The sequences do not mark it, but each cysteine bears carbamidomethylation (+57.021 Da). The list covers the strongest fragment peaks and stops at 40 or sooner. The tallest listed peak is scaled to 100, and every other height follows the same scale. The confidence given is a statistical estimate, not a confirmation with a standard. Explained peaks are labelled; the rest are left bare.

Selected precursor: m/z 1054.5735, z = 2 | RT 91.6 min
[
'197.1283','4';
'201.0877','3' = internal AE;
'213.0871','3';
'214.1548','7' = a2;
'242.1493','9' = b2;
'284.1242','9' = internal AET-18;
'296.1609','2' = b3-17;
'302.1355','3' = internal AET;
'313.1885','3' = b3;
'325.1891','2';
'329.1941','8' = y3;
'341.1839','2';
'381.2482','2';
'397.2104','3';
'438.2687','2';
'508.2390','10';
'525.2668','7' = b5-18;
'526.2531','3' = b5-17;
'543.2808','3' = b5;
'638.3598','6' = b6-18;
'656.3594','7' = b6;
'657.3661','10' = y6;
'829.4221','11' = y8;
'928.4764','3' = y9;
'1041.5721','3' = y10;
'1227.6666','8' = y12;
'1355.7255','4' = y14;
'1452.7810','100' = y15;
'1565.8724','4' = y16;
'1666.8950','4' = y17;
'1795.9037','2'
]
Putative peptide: QIAETLPGASVLVGDLSQPGR
Conf.: secure
Other contenders: n/a
Mods: none
Calculated mass: 2107.1273 Da
Mass error: +2.4 ppm
Bond coverage: 12 of 20
Observed mass: 2107.132 Da

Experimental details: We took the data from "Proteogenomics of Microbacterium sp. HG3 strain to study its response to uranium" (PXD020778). The sample originates from Microbacterium sp. Conditions of this sample: strain: HG3. The enzyme used for digestion was trypsin. The peptides were measured on Q Exactive HF.